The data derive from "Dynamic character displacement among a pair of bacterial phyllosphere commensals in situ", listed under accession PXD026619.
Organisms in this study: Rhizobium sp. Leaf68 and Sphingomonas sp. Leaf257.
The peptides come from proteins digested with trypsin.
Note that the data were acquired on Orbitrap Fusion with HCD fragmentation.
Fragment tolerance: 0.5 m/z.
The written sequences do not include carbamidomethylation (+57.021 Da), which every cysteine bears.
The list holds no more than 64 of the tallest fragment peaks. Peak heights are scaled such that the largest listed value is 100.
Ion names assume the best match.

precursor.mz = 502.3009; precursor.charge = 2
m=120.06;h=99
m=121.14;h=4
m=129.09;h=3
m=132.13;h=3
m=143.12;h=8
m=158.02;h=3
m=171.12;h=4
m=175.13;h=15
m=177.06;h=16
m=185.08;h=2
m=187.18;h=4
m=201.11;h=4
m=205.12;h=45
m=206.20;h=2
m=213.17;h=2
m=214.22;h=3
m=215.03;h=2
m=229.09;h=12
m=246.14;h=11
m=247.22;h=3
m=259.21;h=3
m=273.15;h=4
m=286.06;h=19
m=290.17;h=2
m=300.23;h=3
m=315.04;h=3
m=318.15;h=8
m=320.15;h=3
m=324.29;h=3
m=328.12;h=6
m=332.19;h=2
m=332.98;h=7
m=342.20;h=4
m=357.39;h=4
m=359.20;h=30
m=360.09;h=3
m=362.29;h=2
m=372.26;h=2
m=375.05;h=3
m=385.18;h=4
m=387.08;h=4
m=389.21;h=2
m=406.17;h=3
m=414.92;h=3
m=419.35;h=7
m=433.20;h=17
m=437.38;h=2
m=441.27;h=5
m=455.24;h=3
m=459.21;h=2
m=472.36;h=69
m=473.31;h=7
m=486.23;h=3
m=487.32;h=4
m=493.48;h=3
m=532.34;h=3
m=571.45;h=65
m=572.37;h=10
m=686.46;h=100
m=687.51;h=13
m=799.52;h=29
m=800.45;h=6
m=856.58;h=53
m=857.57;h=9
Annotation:
686.46: y6
472.36: y4
571.45: y5
856.58: y8
205.12: b2
359.20: y3
799.52: y7
433.20: b4
177.06: a2
175.13: y1
687.51: y6+i
229.09: y2-17
246.14: y2
572.37: y5+i
857.57: y8+i
318.15: b3
473.31: y4+i
800.45: y7+i
342.20: y3-17
187.18: b2-18
532.34: b5
360.09: y3+i
300.23: b3-18
290.17: a3
Matches:
* FGLDVLLAR, very high
Chemical formula: C47H78N12O12
Calculated mass: 1002.5862 Da
Share of listed intensity explained: 68%
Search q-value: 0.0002
Measured neutral mass: 1002.587 Da
Order taken from the database: none